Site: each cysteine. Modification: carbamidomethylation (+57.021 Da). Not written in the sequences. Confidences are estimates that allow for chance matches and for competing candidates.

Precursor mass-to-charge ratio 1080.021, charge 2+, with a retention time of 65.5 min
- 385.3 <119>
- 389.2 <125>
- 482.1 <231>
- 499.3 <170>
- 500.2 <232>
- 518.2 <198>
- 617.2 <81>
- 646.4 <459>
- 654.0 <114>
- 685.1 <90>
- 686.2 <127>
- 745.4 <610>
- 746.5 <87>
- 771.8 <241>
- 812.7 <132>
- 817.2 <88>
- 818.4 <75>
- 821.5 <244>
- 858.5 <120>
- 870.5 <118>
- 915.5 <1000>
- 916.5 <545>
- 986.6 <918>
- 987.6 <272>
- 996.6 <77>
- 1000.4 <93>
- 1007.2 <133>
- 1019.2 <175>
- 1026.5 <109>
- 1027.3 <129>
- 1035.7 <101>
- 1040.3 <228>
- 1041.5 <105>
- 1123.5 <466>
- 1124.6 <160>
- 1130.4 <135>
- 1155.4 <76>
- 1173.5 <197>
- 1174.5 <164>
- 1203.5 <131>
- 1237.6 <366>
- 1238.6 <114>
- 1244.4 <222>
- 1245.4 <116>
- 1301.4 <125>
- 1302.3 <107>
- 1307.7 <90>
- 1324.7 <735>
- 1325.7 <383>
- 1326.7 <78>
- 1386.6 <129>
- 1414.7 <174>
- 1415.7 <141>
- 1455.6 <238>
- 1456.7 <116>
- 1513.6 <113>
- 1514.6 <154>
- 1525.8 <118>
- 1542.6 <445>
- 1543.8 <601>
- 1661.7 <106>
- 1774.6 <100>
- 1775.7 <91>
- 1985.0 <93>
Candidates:
1) [+42.0106]-SSWDVSMSNHAGLVFNPIR (secure, 99%)
Intensity explained: 77%
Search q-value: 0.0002
Marked peaks: 385.3 y3 | 499.3 y4 | 500.2 b4-H2O | 518.2 b4 | 617.2 b5 | 646.4 y5 | 654.0 y12-H2O²⁺ | 686.2 b6-H2O | 745.4 y6 | 746.5 y6 13C | 771.8 y14²⁺ | 817.2 b7-H2O | 821.5 y15²⁺ | 858.5 y7 | 915.5 y8 | 916.5 y8 13C | 986.6 y9 | 987.6 y9 13C | 1123.5 y10 | 1124.6 y10 13C | 1155.4 b10-H2O | 1173.5 b10 | 1174.5 b10 13C | 1237.6 y11 | 1238.6 y11 13C | 1244.4 b11 | 1245.4 b11 13C | 1301.4 b12 | 1302.3 b12 13C | 1307.7 y12-NH3 | 1324.7 y12 | 1325.7 y12 13C | 1386.6 a13 | 1414.7 b13 | 1415.7 b13 13C | 1455.6 y13 | 1456.7 y13 13C | 1513.6 b14 | 1525.8 y14-NH3 | 1542.6 y14 | 1774.6 b16 | 1775.7 b16 13C | 1985.0 b18

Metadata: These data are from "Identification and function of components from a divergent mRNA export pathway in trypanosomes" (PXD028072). Sample source (organism): Trypanosoma cruzi Dm28c. Sample conditions: strain: Dm28c; genotype: wild type. Proteins were cut into peptides with trypsin. The experiment used LTQ Orbitrap XL ETD as its mass spectrometer. Fragments were measured at unit resolution, so match them within 0.5 m/z.